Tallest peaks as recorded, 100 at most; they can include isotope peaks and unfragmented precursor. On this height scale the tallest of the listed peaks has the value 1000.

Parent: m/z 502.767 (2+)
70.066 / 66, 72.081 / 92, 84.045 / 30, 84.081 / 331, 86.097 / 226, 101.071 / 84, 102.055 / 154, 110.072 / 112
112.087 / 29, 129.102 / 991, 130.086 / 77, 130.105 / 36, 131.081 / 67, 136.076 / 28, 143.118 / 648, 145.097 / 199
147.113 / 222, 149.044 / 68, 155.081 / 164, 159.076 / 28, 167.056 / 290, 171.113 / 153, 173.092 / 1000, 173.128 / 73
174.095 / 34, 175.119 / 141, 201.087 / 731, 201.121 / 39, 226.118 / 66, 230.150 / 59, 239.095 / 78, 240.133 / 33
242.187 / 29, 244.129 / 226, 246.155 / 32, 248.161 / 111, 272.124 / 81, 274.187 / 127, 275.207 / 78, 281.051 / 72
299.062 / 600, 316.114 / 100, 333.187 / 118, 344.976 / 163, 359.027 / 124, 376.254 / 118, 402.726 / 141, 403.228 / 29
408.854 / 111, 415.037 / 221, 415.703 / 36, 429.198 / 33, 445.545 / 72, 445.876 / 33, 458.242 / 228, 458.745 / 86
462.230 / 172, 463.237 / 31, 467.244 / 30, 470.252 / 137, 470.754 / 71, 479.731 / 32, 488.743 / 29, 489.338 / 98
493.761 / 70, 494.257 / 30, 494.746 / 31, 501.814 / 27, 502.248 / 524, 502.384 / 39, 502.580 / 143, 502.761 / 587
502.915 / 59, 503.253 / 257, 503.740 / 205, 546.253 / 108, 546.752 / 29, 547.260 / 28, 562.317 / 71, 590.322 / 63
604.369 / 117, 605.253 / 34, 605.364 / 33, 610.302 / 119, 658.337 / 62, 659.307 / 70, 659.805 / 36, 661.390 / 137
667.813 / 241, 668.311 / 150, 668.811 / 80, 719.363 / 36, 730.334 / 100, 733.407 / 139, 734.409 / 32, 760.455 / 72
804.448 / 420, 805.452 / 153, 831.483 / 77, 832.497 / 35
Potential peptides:
1) AEAEDIKTK (99%)
Modifications: none
Calculated monoisotopic mass: 1003.5186 Da
Share of listed intensity explained: 43%
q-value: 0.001
Neutral mass: 1003.519 Da
Fragment ions: 84.045 [E-H2O immonium], 84.081 [K-NH3 immonium], 86.097 [L/I immonium], 102.055 [E immonium], 129.102 [y1-H2O], 130.086 [y1-NH3], 130.105 [y1-H2O M+1], 147.113 [y1], 173.092 [a2], 174.095 [a2 M+1], 201.087 [b2], 230.150 [y2-H2O], 244.129 [a3], 248.161 [y2], 272.124 [b3], 316.114 [int(AED)], 376.254 [y3], 402.726 [y7++], 403.228 [y7++ M+1], 429.198 [int(AEDI)], 458.242 [y8-H2O++], 458.745 [y8-H2O++ M+1], 467.244 [y8++], 489.338 [y4], 493.761 [parent-H2O++], 604.369 [y5], 733.407 [y6], 734.409 [y6 M+1], 804.448 [y7], 805.452 [y7 M+1]
Likely interfering peptide: GLDKDEQEKETGR [z=3] - 171.113 [b2], 175.119 [y1], 333.187 [y3], 462.230 [y4], 590.322 [y5], 719.363 [y6]

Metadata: The peptides come from proteins digested with trypsin.